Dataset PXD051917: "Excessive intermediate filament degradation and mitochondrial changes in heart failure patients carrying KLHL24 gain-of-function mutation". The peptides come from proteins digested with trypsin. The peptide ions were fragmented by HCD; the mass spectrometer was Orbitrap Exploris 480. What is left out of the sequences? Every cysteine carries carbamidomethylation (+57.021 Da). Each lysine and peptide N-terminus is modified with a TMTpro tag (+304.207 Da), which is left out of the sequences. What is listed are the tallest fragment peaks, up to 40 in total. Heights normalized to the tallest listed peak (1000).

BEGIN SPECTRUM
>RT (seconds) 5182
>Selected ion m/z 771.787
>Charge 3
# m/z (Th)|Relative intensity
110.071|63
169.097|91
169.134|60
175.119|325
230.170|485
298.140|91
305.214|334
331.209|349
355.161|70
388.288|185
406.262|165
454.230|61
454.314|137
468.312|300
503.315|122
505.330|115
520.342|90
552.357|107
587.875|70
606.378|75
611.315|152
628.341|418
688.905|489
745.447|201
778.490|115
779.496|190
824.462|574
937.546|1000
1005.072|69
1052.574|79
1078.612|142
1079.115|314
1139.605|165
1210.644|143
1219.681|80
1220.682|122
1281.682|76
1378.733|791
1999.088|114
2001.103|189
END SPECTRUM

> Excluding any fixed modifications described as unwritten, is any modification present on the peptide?
No modification to report.

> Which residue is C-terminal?
It is arginine (R).

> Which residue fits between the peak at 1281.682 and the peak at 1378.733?
The difference is 97.051, which corresponds to proline (P), residue mass 97.053.

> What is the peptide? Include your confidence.
PTKPAASDLPVPAEGVR (very high)

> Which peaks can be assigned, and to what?
169.097 is PA internal, 175.119 is y_1, 298.140 is PAE internal, 305.214 is intact tag, 331.209 is y_3, 355.161 is PAEG internal, 454.230 is PAEGV internal, 468.312 is b_3^2, 503.315 is b_2, 552.357 is b_5^2, 587.875 is b_6^2, 611.315 is y_6-NH3, 628.341 is y_6, 688.905 is b_8^2, 745.447 is b_9^2, 824.462 is y_8, 937.546 is y_9, 1052.574 is y_10, 1139.605 is y_11, 1210.644 is y_12, 1281.682 is y_13, 1378.733 is y_14

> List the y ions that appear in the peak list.
y1, y3, y6, y8, y9, y10, y11, y12, y13 and y14.

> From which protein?
Caldesmon (CALD1, Q05682), residues 694 to 710.